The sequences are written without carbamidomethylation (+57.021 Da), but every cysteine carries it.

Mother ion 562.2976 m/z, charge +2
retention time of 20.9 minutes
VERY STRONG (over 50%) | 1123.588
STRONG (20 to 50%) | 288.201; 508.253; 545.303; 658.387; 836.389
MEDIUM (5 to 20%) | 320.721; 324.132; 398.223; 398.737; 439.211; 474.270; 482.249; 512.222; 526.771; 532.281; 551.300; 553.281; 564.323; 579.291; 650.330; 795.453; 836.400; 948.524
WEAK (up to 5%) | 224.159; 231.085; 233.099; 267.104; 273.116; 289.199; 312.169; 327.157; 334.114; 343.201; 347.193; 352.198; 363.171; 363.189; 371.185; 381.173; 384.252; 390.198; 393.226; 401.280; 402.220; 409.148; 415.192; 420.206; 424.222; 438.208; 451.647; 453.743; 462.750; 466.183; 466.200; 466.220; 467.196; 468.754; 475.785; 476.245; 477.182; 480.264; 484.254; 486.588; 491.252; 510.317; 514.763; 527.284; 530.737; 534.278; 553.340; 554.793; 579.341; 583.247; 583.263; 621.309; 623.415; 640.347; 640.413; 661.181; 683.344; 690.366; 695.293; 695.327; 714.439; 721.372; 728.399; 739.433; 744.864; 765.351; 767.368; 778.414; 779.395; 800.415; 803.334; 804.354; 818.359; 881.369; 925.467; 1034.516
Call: AAGEHLAADIR
How sure: almost certain, 99%
Calculated mass: 1122.5782 Da
Error: +2.2 ppm
Bonds covered: 9 of 10
Protein match: alpha-L-rhamnosidase (CCNA_01029, A0A0H3C8G4)
Location: 849-859
Species: Caulobacter vibrioides
Observed mass: 1122.581 Da
Residues the ladder does not order: I10-R11
Interpreted peaks: 288.201: y2; 474.270: y4; 545.303: y5; 658.387: y6; 795.453: y7; 398.223: y7^2+; 462.750: y8^2+; 491.252: y9^2+; 526.771: y10^2+; 466.200: b5; 579.291: b6; 650.330: b7; 721.372: b8; 836.389: b9; 527.284: y5-H2O; 778.414: y7-NH3; 453.743: y8-H2O^2+; 482.249: y9-H2O^2+; 438.208: a5; 553.281: precursor-H2O^2+; 1123.588: precursor; 324.132: internal GEH; 393.226: internal HLAA

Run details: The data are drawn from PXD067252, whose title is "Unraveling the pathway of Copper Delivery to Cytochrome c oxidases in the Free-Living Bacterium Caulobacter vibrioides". Source organism: Caulobacter vibrioides NA1000. Enzyme: trypsin. Data acquired on timsTOF Pro.